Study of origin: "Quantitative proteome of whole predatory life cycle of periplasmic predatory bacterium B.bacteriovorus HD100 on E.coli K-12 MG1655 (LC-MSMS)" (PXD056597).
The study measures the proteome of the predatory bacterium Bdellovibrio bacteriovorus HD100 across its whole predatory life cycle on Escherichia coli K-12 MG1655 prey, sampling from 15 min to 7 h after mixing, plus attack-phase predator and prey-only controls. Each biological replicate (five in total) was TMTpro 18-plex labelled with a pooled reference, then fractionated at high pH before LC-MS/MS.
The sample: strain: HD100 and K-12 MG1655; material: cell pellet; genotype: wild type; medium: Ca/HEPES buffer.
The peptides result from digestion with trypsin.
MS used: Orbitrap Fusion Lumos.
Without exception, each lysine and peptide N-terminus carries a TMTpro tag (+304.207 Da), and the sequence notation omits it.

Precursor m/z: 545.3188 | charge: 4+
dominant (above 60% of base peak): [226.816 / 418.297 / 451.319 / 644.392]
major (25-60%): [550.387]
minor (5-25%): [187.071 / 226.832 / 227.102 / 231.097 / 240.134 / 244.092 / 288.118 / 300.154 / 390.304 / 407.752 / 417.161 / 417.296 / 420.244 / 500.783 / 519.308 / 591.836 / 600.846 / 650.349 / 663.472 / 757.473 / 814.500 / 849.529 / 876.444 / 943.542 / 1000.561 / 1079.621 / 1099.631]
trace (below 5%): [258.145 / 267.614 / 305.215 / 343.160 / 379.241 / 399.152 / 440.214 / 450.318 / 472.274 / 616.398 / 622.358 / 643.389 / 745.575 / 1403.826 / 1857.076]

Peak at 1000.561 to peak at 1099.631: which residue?
Delta = 99.070; match: valine (V) (residue mass 99.068).

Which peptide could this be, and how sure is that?
LPELGEGVTEGELVK
P(correct): 0.99

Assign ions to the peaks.
y1	451.32
y2	550.39
y3	663.47
y5	849.53
y7	1079.62
b1	418.30
b3	644.39
b4	757.47
b5	814.50
b6	943.54
b7	1000.56
b8	1099.63
a1	390.30
a3	616.40
internal-GE	187.07
internal-PE	227.10
internal-TE	231.10
internal-GVT-H2O	240.13
internal-GEG	244.09
internal-GVT	258.15
internal-TEG	288.12
internal-ELG	300.15
internal-GEGV	343.16
internal-TEGE	417.16
whole tag	305.22

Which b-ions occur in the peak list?
b1, b3, b4, b5, b6, b7 and b8.

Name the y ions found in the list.
y1, y2, y3, y5 and y7.